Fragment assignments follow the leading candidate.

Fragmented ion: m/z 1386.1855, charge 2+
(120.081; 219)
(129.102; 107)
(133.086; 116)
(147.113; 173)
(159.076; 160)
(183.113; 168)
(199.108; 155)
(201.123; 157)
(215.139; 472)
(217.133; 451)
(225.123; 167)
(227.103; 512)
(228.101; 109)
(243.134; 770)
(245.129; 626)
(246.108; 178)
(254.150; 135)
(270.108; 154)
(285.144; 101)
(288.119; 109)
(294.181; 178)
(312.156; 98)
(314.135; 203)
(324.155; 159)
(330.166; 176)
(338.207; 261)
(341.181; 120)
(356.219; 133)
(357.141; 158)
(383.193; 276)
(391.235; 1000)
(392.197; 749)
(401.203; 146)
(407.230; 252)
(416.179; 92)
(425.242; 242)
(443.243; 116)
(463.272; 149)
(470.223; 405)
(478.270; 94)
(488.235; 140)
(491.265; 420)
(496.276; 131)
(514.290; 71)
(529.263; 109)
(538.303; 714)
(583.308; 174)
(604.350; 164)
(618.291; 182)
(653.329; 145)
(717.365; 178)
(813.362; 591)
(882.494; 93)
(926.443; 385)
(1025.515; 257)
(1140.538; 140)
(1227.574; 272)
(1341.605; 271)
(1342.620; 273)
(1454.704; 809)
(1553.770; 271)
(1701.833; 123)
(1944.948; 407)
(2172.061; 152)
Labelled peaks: immonium F 120.081 | y1-18 129.102 | y1 147.113 | internal SA 159.076 | internal LS-18 183.113 | internal PE-28 199.108 | internal LS 201.123 | a2 215.139 | internal PF-28 217.133 | b2-18 225.123 | internal PE 227.103 | b2 243.134 | internal PF 245.129 | internal SAS 246.108 | y2 294.181 | internal SPE 314.135 | internal PEP 324.155 | b3-18 338.207 | b3 356.219 | y3 391.235 | internal PFF 392.197 | internal NSDV 416.179 | b4-18 425.242 | internal PFFV 491.265 | b5-18 496.276 | b5 514.290 | y4 538.303 | b6-18 583.308 | internal PFFVL 604.350 | internal PEPFF 618.291 | y5 653.329 | internal PEPFFV 717.365 | y6 813.362 | y7 926.443 | y8 1025.515 | y9 1140.538 | y10 1227.574 | y11 1341.605 | y11+i 1342.620 | y12 1454.704 | y13 1553.770 | y16 1944.948
ID: ELLSASPEPFFVLNSDVIC(cam)DFPFK, probability 99%
Chemical formula: C130H191N27O38S
Calculated monoisotopic mass: 2770.3564 Da
Mass error: +0.0 ppm
Bonds covered: 17 of 23

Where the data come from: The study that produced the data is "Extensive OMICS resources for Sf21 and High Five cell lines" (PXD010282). The study's record names Spodoptera frugiperda and Trichoplusia ni. Recorded for this sample: strain: Sf21; material: cells; extract: tryptic peptides, high pH reversed-phase prefractionated; method: MaxQuant Andromeda peak list, HCD FTMS. Cleavage enzyme: trypsin. These are deconvoluted peaks, so an ion of higher charge, the precursor included, can appear at its 1+ m/z.